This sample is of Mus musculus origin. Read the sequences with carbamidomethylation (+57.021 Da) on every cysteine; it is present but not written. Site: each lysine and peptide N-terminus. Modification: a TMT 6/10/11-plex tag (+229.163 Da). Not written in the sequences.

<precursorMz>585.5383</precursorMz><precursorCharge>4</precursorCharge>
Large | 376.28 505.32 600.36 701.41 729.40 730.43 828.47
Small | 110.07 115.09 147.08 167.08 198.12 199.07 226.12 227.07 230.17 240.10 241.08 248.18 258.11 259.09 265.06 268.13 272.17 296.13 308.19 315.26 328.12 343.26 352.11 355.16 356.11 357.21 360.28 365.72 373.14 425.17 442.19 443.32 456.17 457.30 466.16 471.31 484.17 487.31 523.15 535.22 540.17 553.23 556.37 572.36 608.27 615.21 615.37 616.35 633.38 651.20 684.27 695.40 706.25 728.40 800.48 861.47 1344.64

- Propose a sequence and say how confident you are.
  - LQEEVPS(ph)EEQMPQEK [very high]

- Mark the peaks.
  198.12 PQ-CO internal; 226.12 PQ internal; 230.17 tag ion; 240.10 QE-H2O internal; 241.08 EE-H2O internal; 258.11 QE internal; 259.09 EE internal; 265.06 PS(ph) internal; 308.19 y3-H2O^2; 315.26 a1; 343.26 b1; 355.16 PQE internal; 357.21 y4-NH3^2; 365.72 y4^2; 376.28 y1; 443.32 a2; 471.31 b2; 487.31 y2-H2O; 505.32 y2; 523.15 PS(ph)EE internal; 572.36 a3; 600.36 b3; 615.37 y3-H2O; 616.35 y3-NH3; 633.38 y3; 651.20 PS(ph)EEQ internal; 701.41 a4; 729.40 b4; 730.43 y4; 800.48 a5; 828.47 b5; 861.47 y5

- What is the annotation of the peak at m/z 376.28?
  The annotation at m/z 376.28 is y1, which stands for the last residue (K), charge 1+.

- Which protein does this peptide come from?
  Golgi membrane protein 1 (Golm1, Q91XA2), residues 207 to 221.